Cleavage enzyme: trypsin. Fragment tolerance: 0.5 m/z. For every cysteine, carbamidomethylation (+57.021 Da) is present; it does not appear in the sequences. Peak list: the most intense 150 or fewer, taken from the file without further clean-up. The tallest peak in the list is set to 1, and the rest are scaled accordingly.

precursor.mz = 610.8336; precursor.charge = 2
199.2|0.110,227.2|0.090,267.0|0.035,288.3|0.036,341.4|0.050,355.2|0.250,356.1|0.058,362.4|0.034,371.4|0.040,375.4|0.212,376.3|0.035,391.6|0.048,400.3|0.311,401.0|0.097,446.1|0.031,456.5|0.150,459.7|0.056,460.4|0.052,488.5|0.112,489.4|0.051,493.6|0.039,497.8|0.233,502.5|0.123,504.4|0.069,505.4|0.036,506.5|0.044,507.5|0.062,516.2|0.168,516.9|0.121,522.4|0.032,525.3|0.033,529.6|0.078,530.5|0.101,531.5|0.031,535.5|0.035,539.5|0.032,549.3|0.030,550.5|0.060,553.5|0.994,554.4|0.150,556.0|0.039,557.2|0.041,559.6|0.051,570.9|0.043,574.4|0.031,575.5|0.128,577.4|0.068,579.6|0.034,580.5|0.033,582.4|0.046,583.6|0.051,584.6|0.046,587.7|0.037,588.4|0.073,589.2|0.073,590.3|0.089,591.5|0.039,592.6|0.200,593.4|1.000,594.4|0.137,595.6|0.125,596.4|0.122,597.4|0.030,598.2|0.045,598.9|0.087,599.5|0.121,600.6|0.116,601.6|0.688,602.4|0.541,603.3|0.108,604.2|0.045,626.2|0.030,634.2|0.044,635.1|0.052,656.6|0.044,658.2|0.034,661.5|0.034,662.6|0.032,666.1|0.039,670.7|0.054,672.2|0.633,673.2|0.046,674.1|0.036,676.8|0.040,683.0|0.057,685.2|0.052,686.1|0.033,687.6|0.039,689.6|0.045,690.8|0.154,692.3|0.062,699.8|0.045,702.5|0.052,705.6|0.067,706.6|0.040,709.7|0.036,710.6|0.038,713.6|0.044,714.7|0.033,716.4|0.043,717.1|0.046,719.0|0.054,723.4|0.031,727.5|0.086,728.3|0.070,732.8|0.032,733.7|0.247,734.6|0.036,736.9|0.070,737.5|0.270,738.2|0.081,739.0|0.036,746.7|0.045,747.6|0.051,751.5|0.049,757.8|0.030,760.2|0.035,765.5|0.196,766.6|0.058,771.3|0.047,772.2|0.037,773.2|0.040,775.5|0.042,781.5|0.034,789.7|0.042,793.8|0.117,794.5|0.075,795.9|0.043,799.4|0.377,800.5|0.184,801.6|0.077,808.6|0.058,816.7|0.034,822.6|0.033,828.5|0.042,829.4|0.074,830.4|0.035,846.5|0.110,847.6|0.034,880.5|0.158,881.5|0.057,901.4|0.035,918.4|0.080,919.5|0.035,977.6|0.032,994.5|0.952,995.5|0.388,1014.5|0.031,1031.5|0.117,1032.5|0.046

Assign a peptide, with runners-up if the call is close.
LINDYNLSLR, firm

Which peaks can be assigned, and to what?
m/z 288.3: y2
m/z 375.4: y3
m/z 488.5: y4
m/z 765.5: y6
m/z 880.5: y7
m/z 994.5: y8
m/z 497.8: y8^2
m/z 227.2: b2
m/z 341.4: b3
m/z 456.5: b4
m/z 846.5: b7
m/z 828.5: b7-H2O
m/z 199.2: a2
m/z 601.6: prec-H2O^2
m/z 376.3: y3 M+1
m/z 766.6: y6 M+1
m/z 847.6: b7 M+1
m/z 881.5: y7 M+1
m/z 995.5: y8 M+1

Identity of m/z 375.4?
That peak, m/z 375.4, is y3: the last 3 residues (SLR), charge 1+.

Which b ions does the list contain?
b2, b3, b4 and b7.

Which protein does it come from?
Glutamyl-tRNA(Gln) amidotransferase subunit B, mitochondrial (A0A8W8LDL0), residues 359 to 368; the same sequence is also encoded elsewhere (other genes: 1).

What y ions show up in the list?
y2, y3, y4, y6, y7 and y8.